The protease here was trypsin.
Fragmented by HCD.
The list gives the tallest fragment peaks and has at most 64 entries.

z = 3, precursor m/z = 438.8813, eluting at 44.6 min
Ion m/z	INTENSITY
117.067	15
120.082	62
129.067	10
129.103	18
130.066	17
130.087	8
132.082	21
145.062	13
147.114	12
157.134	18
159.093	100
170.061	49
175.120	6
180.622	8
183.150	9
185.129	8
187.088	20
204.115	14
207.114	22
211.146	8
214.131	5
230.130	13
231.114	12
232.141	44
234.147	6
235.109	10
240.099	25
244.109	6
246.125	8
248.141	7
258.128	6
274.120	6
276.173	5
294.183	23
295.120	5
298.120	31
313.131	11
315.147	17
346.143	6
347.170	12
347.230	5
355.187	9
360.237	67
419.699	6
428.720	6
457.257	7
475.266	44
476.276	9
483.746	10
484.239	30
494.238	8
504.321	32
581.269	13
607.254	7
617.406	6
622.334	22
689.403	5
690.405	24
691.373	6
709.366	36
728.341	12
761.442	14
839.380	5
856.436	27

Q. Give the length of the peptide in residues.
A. A total of 11 residues.

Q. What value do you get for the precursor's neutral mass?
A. The expression (m/z − 1.00728) × 3 evaluates to 1313.622 Da.

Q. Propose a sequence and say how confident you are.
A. GSWQFSFDGRK (prob. 99%)

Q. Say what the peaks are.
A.
- 147.114: y1
- 360.237: y3
- 180.622: y3 2+
- 475.266: y4
- 622.334: y5
- 709.366: y6
- 355.187: y6 2+
- 856.436: y7
- 428.720: y7 2+
- 145.062: b2
- 129.103: y1-H2O
- 130.087: y1-NH3
- 457.257: y4-H2O
- 483.746: y8-H2O 2+
- 484.239: y8-NH3 2+
- 313.131: b3-H2O
- 117.067: a2
- 207.114: FS-CO internal
- 214.131: GR internal
- 235.109: FS internal
- 246.125: SW-CO internal
- 274.120: SW internal
- 315.147: WQ internal
- 120.082: imm(F)
- 159.093: imm(W)

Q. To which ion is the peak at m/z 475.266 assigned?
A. At m/z 475.266 the ion is y4, which denotes the last 4 residues (DGRK), charge 1+.

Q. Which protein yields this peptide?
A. UL16-binding protein 3 (ULBP3, Q9BZM4), residues 138 to 148.